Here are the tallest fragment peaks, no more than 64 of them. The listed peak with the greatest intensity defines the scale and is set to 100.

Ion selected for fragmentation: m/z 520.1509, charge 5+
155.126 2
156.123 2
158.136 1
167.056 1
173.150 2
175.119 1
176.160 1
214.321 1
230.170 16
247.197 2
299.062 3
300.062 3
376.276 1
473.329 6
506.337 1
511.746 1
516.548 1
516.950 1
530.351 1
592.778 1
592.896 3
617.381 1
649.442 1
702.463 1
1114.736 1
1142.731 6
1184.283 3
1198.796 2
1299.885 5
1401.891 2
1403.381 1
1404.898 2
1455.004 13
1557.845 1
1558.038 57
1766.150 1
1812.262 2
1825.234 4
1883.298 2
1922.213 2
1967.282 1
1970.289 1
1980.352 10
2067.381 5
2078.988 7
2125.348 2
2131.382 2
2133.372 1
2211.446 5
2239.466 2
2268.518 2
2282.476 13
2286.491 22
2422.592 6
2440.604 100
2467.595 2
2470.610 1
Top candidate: ATK(tmt)SPAK(tmt)PK(tmt)AVK(tmt)PK(tmt)
Chance of being right: 90%
Alternatives: nothing close
Calculated mass: 2595.7178 Da
Mass error: +0.1 ppm
Matched intensity: 19%
Bond coverage: 7 of 13
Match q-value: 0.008
From protein: Histone H1.5 (H1-5, P16401)
Species: Homo sapiens
Measured neutral mass: 2595.718 Da
Labelled peaks:
155.126 2 ?
156.123 2 ?
158.136 1 ?
167.056 1 ?
173.150 2 ?
175.119 1 ?
176.160 1 ?
214.321 1 ?
230.170 16 cleaved tag
247.197 2 ?
299.062 3 ?
300.062 3 ?
376.276 1 y1
473.329 6 y2
506.337 1 ?
511.746 1 ?
516.548 1 parent-H2O^5
516.950 1 ?
530.351 1 b3
592.778 1 ?
592.896 3 ?
617.381 1 b4
649.442 1 ?
702.463 1 ?
1114.736 1 a7
1142.731 6 b7
1184.283 3 ?
1198.796 2 ?
1299.885 5 ?
1401.891 2 ?
1403.381 1 ?
1404.898 2 ?
1455.004 13 y7
1557.845 1 ?
1558.038 57 ?
1766.150 1 ?
1812.262 2 y8
1825.234 4 ?
1883.298 2 y9
1922.213 2 ?
1967.282 1 ?
1970.289 1 ?
1980.352 10 y10
2067.381 5 y11
2078.988 7 ?
2125.348 2 ?
2131.382 2 ?
2133.372 1 ?
2211.446 5 ?
2239.466 2 ?
2268.518 2 ?
2282.476 13 ?
2286.491 22 ?
2422.592 6 ?
2440.604 100 ?
2467.595 2 ?
2470.610 1 ?

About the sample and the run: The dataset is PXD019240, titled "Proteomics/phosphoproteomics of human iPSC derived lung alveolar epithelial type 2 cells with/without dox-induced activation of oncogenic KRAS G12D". The sample derives from Homo sapiens. Sample conditions: strain: iPSC line with NKX2-1 GFP and SFTPC tdTomato reporters; material: iPSC-derived alveolar epithelial type 2 cells; genotype: doxycycline-inducible KRAS G12D in AAVS1; extract: phosphopeptide enrichment; tmt mix: doxycycline vs vehicle. Enzyme: trypsin. Source instrument: Q Exactive HF-X. Multiply charged fragments may be listed at their singly charged m/z, since the data were charge-deconvoluted.